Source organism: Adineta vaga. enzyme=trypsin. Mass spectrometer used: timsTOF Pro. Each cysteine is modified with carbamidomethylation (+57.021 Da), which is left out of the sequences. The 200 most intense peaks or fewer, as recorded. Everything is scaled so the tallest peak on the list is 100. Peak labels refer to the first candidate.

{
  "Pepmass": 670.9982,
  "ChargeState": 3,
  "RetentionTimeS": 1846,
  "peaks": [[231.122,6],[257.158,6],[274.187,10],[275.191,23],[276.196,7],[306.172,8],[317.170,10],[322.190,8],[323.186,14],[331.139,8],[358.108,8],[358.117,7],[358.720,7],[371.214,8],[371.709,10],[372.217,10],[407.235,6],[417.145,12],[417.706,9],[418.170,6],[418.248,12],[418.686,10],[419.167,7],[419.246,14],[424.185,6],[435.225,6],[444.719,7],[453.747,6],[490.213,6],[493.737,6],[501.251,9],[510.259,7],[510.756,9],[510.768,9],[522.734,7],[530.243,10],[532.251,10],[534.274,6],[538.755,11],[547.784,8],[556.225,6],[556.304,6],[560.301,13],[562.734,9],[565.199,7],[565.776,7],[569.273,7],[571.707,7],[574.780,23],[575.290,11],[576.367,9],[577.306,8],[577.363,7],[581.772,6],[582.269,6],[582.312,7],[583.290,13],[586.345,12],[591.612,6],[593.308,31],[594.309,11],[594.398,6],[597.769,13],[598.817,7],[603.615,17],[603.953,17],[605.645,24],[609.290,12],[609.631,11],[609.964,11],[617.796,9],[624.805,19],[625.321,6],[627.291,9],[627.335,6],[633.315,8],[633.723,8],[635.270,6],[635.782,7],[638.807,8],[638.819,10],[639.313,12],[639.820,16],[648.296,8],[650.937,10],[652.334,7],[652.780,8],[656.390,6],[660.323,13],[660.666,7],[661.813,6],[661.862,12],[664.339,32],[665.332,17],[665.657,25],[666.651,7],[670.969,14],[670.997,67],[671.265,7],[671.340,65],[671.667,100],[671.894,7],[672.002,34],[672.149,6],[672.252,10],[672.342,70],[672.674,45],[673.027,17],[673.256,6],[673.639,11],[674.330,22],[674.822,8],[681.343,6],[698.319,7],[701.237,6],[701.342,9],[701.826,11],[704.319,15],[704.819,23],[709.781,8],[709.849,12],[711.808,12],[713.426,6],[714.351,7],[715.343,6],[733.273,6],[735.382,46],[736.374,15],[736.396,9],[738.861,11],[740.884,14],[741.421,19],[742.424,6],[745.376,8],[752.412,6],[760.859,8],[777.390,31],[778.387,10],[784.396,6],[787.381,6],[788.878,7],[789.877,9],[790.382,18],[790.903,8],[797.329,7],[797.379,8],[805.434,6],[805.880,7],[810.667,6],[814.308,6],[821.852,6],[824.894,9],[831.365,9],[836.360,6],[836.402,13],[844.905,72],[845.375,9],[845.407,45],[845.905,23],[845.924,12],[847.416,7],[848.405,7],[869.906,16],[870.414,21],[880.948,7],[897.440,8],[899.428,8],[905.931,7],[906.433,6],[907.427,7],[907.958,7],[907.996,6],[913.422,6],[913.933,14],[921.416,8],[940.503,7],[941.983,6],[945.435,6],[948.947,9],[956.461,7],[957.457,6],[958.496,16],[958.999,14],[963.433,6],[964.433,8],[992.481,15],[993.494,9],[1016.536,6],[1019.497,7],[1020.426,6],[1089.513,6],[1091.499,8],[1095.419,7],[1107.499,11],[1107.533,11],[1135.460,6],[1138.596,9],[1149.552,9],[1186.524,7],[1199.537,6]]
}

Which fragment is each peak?
  274.19 y_2 +VR
  593.31 y_5 +GFD
  664.34 y_6 +A
  735.38 y_7 +A
  992.48 y_9 +EQ
  1107.50 y_10 +D
  635.78 y_11²⁺ +Y
  704.32 y_12²⁺ +H
  760.86 y_13²⁺ +I
  844.91 y_15²⁺ +PA
  913.42 y_16²⁺ +H
  609.29 y_16³⁺
  323.19 b_3 +GKH
  741.42 b_7
  371.21 b_7²⁺
  1019.50 b_9 +YD
  510.26 b_9²⁺
  574.78 b_10²⁺ +E
  638.81 b_11²⁺ +Q
  674.33 b_12²⁺ +A
  709.85 b_13²⁺ +A
  257.16 y_2-NH3
  575.29 y_5-H2O
  1089.51 y_10-H2O
  787.38 y_14-H2O²⁺
  836.40 y_15-NH3²⁺
  586.35 b_6-H2O
  501.25 b_9-H2O²⁺
  565.78 b_10-H2O²⁺
  701.34 b_13-NH3²⁺
  713.43 a_7
  665.33 precursor-NH3³⁺
  671.00 precursor³⁺
  322.19 int(AIH)
  594.31 y_5 isotope
  639.31 b_11²⁺ isotope
  639.82 b_11²⁺ 2nd isotope
  704.82 y_12²⁺ isotope
  742.42 b_7 isotope
  845.41 y_15²⁺ isotope
  845.91 y_15²⁺ 2nd isotope

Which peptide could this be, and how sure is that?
{"GKHPAIHYDEQAAGFDVR": "very strong, 99%"}